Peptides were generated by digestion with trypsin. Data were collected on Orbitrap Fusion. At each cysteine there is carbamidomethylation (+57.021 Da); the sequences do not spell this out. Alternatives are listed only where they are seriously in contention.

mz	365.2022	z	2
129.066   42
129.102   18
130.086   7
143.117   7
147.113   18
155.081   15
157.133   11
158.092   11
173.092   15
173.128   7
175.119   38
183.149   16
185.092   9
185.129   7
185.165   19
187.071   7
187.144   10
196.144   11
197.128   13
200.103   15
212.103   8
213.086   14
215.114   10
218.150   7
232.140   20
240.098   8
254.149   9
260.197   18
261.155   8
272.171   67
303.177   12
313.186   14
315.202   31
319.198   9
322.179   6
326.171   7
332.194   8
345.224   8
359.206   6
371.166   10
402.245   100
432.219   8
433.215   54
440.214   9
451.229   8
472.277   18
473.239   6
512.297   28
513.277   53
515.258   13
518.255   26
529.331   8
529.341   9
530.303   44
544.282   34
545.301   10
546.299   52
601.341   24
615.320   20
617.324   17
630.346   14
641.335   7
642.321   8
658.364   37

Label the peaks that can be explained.
175.119  y1
232.140  y2
345.224  y3
402.245  y4
530.303  y5
601.341  y6
658.364  y7
129.066  b2
200.103  b3
158.092  y1-NH3
215.114  y2-NH3
513.277  y5-NH3
641.335  y7-NH3

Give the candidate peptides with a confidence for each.
AGAQGIGR
Confidence: 0.90
Alternative assignments: none close

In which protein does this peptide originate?
Argininosuccinate synthase (argG, A0A0V8RT61), residues 249 to 256; it is shared, with other genes numbering 1.

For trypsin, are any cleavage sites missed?
Missed cleavages: none.

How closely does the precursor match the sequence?
The calculated value is m/z 365.2037, and the resulting error is -4.2 ppm.

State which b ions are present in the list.
b2 and b3.